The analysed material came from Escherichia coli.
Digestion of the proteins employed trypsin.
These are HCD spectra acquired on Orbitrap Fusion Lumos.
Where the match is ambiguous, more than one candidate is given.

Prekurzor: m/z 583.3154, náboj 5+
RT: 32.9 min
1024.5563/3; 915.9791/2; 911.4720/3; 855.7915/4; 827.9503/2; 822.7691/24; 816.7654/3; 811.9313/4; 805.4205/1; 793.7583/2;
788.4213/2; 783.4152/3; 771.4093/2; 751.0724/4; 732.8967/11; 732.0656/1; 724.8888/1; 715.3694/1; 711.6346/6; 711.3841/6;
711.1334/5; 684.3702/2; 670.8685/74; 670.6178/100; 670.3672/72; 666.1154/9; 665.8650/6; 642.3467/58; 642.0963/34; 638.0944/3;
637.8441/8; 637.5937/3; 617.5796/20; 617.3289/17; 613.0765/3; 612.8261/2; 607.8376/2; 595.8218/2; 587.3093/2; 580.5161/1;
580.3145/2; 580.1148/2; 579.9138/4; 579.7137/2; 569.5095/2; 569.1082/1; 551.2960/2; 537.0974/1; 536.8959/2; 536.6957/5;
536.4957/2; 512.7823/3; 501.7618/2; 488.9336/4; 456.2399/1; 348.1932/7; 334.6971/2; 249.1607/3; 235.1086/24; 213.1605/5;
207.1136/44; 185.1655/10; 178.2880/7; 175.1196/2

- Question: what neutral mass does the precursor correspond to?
  2911.541 Da = 5 × (m/z − 1.00728).

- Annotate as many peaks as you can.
  207.1136 a2, 235.1086 b2, 822.7691 y22+++, 732.8967 y12++, 348.1932 b3, 536.6957 y24^5 isotope, 811.9313 y14++, 488.9336 y12+++, 855.7915 y23+++, 579.9138 precursor-NH3^5, 751.0724 y20+++, 512.7823 y8++, 911.4720 y7, 783.4152 y6, 1024.5563 y8, 793.7583 y21+++, 579.7137 precursor-H2O^5, 536.8959 y24^5 2nd isotope, 587.3093 y15+++, 334.6971 y5++, 536.4957 y24^5, 580.1148 precursor-NH3^5 isotope, 175.1196 y1, 580.3145 precursor-NH3^5 2nd isotope, 684.3702 y11++, 915.9791 y16++, 724.8888 b14++, 732.0656 y19+++, 456.2399 y7++, 580.5161 precursor-NH3^5 3rd isotope, 537.0974 y24^5 3rd isotope, 569.1082 y25^5

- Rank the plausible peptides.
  {"AYIVSQGHLIAHGTPTEILQDEHVKR": "99%"}